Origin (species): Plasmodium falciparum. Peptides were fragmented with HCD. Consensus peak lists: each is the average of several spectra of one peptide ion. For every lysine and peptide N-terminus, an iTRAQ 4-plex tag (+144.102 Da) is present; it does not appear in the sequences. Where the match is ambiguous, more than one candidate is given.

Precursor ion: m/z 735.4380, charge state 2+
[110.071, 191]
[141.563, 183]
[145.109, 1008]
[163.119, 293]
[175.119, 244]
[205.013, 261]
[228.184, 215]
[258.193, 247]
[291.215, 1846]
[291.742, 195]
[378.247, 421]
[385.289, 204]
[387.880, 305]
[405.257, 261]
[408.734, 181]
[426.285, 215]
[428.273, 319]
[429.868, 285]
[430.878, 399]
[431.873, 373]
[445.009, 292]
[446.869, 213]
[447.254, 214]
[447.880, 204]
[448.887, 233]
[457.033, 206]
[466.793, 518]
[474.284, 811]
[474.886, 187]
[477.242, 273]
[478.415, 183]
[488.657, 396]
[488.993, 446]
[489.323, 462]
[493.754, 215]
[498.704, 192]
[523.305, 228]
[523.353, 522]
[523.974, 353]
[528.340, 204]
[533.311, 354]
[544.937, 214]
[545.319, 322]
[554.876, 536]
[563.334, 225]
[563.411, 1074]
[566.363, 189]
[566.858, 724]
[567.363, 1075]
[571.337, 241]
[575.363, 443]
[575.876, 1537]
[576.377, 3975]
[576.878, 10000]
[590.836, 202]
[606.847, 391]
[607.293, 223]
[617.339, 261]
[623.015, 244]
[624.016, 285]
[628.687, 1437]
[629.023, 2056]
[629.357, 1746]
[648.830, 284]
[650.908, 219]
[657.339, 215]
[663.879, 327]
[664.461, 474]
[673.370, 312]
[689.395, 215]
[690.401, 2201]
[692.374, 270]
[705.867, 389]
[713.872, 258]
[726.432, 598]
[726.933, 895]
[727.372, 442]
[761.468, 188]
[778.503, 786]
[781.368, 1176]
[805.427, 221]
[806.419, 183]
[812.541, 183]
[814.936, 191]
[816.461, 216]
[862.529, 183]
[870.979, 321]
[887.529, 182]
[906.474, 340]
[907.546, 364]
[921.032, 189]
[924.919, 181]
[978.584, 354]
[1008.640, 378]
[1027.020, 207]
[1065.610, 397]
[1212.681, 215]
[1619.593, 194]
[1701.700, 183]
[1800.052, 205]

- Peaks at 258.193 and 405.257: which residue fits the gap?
  A gap of 147.064 fits phenylalanine (F), residue mass 147.068.

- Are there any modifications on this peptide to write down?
  Modifications to report: none.

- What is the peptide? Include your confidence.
  1. IFSAENTKK [secure, 99%]

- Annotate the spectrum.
  291.22  y1
563.41  y2
664.46  y3
778.50  y4
907.55  y5
978.58  y6
1065.61  y7
533.31  y7^2
1212.68  y8
606.85  y8^2
258.19  b1
405.26  b2
563.33  b4
692.37  b5
806.42  b6
761.47  y4-NH3
474.28  b3-H2O
545.32  b4-H2O
726.43  precursor-H2O^2
726.93  precursor-NH3^2
145.11  tag ion

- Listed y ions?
  y1, y2, y3, y4, y5, y6, y7 and y8.